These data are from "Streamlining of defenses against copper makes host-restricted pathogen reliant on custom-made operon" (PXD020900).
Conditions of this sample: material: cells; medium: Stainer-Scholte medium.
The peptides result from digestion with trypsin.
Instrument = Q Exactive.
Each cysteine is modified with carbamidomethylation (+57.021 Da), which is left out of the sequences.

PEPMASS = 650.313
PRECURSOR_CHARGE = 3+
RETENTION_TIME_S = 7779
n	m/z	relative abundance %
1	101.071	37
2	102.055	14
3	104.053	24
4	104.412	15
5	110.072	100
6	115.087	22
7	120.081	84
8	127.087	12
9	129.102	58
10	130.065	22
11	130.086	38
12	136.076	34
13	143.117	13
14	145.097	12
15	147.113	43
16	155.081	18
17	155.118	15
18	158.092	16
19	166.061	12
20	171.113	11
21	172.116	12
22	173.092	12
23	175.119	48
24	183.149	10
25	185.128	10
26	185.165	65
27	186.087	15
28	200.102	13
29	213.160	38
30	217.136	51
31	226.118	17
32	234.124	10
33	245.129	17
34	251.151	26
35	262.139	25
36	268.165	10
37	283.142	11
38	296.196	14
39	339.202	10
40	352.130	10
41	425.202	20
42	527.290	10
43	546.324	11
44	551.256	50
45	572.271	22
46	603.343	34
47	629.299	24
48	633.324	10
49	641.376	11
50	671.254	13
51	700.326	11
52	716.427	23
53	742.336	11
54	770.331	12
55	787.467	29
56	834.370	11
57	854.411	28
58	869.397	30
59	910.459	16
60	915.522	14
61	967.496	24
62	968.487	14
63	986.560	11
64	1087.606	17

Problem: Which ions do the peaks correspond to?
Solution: {"y1 +K": 147.11, "y2 +D": 262.14, "y3 +Y": 425.20, "y4 +F": 572.27, "y5 +Q": 700.33, "y7 +PL": 910.46, "y8 +G": 967.50, "b2 +LH": 251.15, "b5 +DNA": 551.26, "y1-H2O": 129.10, "y1-NH3": 130.09, "int. GPL": 268.17, "int. QGP": 283.14, "int. PLQ": 339.20, "Imm-Q": 101.07, "Imm-M": 104.05, "Imm-H": 110.07, "Imm-F": 120.08, "Imm-Y": 136.08}

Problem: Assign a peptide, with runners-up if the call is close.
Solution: LHDNAVM(+15.99)GQGPLQFYDK, near certain, 99%

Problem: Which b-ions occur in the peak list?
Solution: b2 and b5.